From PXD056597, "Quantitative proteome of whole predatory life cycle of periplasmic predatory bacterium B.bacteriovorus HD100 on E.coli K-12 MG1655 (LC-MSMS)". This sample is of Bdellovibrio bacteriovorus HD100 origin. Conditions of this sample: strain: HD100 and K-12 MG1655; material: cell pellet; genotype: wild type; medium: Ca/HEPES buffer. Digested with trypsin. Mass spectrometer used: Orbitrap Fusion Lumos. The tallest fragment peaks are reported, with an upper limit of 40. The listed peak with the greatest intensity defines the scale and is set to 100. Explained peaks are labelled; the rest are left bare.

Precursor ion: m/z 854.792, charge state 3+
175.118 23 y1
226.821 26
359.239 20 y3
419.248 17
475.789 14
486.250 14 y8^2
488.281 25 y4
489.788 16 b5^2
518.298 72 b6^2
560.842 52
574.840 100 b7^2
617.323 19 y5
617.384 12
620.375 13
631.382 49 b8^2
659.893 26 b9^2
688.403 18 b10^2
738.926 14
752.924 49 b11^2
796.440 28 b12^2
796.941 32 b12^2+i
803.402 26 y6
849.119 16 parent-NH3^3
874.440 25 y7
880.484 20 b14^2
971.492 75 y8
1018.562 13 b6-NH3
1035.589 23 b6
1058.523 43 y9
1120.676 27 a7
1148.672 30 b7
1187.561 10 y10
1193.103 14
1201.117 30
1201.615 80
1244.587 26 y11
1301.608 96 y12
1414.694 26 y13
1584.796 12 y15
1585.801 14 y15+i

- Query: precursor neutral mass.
  (m/z − 1.00728) × 3 = 2561.354 Da.

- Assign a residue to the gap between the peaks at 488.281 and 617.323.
  The observed gap, 129.042, agrees with the residue mass of glutamate (E), 129.043.

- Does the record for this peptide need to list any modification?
  Yes. Reportable: a TMTpro tag on the N-terminus.

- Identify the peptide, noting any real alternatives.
  (tmtpro)-REQFLGLIGGESPAWEEALR (prob. 0.99)